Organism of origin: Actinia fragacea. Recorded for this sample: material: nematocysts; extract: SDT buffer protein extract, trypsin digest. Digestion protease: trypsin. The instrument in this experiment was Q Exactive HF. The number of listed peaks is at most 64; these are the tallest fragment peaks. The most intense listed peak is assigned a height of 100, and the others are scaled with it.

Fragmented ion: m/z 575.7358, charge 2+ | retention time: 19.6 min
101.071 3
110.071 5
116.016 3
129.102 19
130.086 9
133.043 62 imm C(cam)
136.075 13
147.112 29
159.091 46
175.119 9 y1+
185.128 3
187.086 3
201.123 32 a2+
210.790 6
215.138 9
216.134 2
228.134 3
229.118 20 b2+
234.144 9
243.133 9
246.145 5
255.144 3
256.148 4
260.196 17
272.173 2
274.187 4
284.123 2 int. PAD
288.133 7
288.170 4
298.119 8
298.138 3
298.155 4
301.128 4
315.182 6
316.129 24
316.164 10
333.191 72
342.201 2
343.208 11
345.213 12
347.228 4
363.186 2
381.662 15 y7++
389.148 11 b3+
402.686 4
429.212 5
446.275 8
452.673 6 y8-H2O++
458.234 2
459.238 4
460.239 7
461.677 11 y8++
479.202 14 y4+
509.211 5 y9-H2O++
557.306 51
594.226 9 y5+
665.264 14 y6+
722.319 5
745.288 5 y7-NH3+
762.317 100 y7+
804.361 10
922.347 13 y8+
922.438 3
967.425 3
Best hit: DLC(+57.02)PADC(+57.02)SGR - 99%
Mods: carbamidomethylation on C3 and carbamidomethylation on C7; Chemical formula: C43H71N15O18S2; Calculated monoisotopic mass: 1149.4543 Da; Intensity explained: 40%; Bonds covered: 6 of 9; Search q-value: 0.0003; Neutral mass: 1149.457 Da; Residues the ladder does not order: D1-L2, C7-G9